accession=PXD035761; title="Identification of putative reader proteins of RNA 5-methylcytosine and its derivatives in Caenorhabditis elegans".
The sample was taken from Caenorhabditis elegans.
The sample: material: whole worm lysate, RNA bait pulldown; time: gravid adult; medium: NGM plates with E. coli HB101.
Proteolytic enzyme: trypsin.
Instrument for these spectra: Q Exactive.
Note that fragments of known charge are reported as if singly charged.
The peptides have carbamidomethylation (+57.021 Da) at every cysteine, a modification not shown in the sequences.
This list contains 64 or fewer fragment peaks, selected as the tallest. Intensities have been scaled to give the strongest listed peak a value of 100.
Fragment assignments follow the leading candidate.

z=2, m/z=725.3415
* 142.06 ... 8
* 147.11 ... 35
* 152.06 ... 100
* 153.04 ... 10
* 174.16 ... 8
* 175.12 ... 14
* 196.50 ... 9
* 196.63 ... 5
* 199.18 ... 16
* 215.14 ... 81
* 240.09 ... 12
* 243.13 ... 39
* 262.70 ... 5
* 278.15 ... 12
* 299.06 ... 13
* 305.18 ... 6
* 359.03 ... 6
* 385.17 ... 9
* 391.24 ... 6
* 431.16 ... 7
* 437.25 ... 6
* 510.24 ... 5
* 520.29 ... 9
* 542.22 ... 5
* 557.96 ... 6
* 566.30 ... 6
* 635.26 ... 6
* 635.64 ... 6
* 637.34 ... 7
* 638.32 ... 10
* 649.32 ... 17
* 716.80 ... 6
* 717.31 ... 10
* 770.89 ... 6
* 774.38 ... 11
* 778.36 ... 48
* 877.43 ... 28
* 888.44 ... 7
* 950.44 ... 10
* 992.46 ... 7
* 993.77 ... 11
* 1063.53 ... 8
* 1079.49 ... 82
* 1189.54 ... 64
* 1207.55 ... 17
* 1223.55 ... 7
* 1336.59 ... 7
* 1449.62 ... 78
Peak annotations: y1 at 147.11, y2 at 278.15, y3 at 391.24, y5 at 649.32, y6 at 778.36, y7 at 877.43, y8 at 992.46, y9 at 1079.49, y10 at 1207.55, y11 at 1336.59, b2 at 243.13, y10-H2O at 1189.54, a2 at 215.14
Ranking:
- IEQSDVEEELMK: confident
Modifications: none
Formula: C60H100N14O25S
Theoretical neutral mass: 1448.6705 Da
Mass error: -1.4 ppm
Bonds covered: 10 of 11
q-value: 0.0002
From protein: Twitchin (unc-22, Q23551)
Residues: 467-478
Protein's organism: Caenorhabditis elegans
Neutral mass: 1448.668 Da
Order not fixed by the main ion series: none